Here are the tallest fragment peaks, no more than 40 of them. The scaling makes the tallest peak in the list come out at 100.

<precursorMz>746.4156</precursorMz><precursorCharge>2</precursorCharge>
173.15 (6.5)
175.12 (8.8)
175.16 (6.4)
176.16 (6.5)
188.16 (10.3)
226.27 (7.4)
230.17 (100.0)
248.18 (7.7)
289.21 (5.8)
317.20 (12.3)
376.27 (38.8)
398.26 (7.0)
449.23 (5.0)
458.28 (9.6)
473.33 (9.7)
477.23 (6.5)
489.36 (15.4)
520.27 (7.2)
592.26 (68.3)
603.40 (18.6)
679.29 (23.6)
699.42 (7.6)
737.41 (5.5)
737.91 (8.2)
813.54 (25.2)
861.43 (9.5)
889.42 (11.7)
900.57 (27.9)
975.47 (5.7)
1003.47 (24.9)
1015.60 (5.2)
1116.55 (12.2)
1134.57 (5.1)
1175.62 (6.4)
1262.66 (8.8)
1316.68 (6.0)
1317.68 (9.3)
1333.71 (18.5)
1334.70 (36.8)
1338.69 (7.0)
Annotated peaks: 376.27: y1 +K[TMT6plex], 489.36: y2 +L, 603.40: y3 +N, 813.54: y5 +PL, 900.57: y6 +S, 1015.60: y7 +D, 1175.62: y8 +C[Carbamidomethyl], 317.20: b1 +[TMT6plex]-S, 477.23: b2 +C[Carbamidomethyl], 592.26: b3 +D, 679.29: b4 +S, 889.42: b6 +PL, 1003.47: b7 +N, 1116.55: b8 +L, 289.21: a1, 449.23: a2, 861.43: a6, 975.47: a7, 737.41: p-H2O++, 737.91: p-NH3++, 230.17: whole tag
Likeliest peptide: [TMT6plex]-SC[Carbamidomethyl]DSPLNLK[TMT6plex] (very strong)
Modifications: a TMT 6/10/11-plex tag on the N-terminus, carbamidomethylation on C2 and a TMT 6/10/11-plex tag on K9
Chemical formula: C58[13C]8H112N14[15N]2O20S
Calculated monoisotopic mass: 1490.8169 Da
Explained intensity: 70%
Cleavages seen: 7 of 8
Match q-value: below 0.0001
Protein: Zinc finger protein 687 (ZNF687, Q8N1G0)
Location: 1208-1216

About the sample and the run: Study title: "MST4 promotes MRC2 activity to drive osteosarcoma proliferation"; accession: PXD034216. The origin of the sample is Homo sapiens. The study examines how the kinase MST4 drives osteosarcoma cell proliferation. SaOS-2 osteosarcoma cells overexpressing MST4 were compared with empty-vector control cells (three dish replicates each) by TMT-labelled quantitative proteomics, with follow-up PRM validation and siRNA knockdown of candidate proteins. Recorded for this sample: strain: SaOS-2; material: osteosarcoma cells; tmt mix: MST4 overexpression and empty vector control, three replicates each. The peptides result from digestion with trypsin. The spectra come from Orbitrap Fusion, and fragmentation was by HCD.